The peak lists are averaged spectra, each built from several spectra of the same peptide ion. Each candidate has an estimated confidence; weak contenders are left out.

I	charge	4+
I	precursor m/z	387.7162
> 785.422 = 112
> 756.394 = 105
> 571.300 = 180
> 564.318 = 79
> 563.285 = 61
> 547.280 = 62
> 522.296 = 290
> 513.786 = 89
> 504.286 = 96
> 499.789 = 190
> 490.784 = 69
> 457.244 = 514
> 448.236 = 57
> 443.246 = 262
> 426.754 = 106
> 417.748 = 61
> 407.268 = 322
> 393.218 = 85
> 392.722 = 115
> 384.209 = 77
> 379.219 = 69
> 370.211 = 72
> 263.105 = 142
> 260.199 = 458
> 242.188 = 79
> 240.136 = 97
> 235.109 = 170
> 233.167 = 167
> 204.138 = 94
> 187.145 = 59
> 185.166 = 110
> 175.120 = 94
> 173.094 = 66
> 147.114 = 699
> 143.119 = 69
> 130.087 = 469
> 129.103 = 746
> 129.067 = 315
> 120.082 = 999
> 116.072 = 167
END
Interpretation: GAEKLREELDFLK
P(correct): 99%
Molecular formula: C69H114N18O22 | Calculated mass: 1546.8355 Da | Share of listed intensity explained: 74% | Source protein: Transcription elongation factor GreA (greA, P0A6W5) | Protein positions: 10-22 | Taxon: Escherichia coli | Order not fixed by the main ion series: G1-A2, E3-E7
Interpreted peaks: 120.082 is immonium F; 129.067 is b2; 129.103 is y1-H2O; 130.087 is y1-NH3; 147.114 is y1; 204.138 is y3++; 235.109 is DF-CO internal; 242.188 is y2-H2O; 260.199 is y2; 263.105 is DF internal; 384.209 is b7-NH3++; 392.722 is b7++; 393.218 is b7++ M+1; 407.268 is y3; 448.236 is b8-H2O++; 457.244 is b8++; 504.286 is y4-H2O; 513.786 is b9++; 522.296 is y4; 571.300 is b10++

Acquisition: The sample originates from Escherichia coli. MS2 fragmentation method: HCD.